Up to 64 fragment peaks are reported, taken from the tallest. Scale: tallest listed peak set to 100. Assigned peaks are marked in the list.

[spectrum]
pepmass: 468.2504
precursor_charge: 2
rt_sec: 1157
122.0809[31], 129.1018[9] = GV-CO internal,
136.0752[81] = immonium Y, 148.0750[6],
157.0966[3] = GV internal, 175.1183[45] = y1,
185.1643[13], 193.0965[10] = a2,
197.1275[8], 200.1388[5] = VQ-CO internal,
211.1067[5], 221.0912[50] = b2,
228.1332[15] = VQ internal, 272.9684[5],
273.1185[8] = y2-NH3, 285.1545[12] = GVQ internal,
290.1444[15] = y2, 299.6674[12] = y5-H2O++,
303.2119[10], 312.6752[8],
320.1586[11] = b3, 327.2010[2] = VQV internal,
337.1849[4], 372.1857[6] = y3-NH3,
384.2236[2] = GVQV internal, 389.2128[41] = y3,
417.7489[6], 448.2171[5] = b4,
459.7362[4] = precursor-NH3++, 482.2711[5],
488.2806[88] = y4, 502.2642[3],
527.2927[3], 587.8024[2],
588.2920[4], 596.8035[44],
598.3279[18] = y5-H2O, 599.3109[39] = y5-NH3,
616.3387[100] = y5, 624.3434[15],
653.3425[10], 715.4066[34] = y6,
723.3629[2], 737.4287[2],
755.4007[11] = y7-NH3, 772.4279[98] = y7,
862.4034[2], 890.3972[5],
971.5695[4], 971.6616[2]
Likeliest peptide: YGVQVVDR - 0.99
Mods: none | Chemical formula: C41H66N12O13 | Monoisotopic mass: 934.4872 Da | Precursor error: -1.0 ppm | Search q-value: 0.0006 | Organism: Spironucleus salmonicida | Measured neutral mass: 934.486 Da

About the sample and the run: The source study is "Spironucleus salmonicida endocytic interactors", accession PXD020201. The origin of the sample is Spironucleus salmonicida. Conditions of this sample: extract: native anti-HA co-immunoprecipitation eluate. The digesting enzyme was trypsin. Acquired on Orbitrap Fusion Lumos.